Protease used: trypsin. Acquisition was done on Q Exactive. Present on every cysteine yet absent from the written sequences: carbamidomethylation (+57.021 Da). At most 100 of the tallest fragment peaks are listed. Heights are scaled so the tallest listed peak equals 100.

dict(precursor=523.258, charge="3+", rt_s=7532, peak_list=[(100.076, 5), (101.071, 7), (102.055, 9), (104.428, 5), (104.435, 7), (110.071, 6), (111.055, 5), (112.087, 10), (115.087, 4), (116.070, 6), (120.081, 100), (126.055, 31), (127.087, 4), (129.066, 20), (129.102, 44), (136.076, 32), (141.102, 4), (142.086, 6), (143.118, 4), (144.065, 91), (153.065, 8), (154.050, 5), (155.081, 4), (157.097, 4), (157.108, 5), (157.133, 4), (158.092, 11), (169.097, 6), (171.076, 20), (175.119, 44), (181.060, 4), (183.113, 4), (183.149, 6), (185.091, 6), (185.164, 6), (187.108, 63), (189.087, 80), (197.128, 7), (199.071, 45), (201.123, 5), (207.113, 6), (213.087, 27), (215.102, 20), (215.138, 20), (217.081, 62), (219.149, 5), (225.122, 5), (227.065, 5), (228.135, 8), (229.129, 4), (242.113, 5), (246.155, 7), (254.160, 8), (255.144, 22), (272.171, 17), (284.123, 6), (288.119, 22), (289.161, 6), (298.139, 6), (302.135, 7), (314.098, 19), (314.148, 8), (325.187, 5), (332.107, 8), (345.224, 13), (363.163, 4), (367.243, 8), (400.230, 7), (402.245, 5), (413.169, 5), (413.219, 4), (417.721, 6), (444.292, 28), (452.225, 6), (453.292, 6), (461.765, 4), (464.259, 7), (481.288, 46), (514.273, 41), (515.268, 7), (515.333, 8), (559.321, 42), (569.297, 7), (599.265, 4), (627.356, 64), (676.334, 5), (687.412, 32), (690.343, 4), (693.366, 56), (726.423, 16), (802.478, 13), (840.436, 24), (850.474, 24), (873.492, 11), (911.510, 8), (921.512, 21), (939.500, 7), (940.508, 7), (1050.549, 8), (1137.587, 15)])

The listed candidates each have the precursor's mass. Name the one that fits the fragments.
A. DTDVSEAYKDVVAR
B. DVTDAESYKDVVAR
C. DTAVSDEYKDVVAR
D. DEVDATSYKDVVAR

(A)

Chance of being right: 99%
Ion assignments: a2 (189.087); b2 (217.081); b2-H2O (199.071); y1 (175.119); y5 (559.321); imm. Y (136.076); y6 (687.412); y4 (444.292); y7 (850.474); internal SEA (288.119); y8 (921.512); b3-H2O (314.098); y10 (1137.587); y3 (345.224); y1-NH3 (158.092); imm. R-NH3 (112.087); imm. E (102.055); y9 (1050.549); b3 (332.107); y2 (246.155); y10 2+ (569.297); internal DVS (302.135); internal DVS-H2O (284.123); y1-H2O (157.108); b4-H2O (413.169); y2-NH3 (229.129)
Probable co-eluting peptide: RPLNPDFVLNQPR, 3+, precursor 522.62. Ions: b2 (254.160); y2 (272.171); b3 (367.243); y3 (400.230); b4 (481.288); y4 (514.273); y5 (627.356); b6 (693.366); y6 (726.423); b7 (840.436); y7 (873.492); b8 (939.500)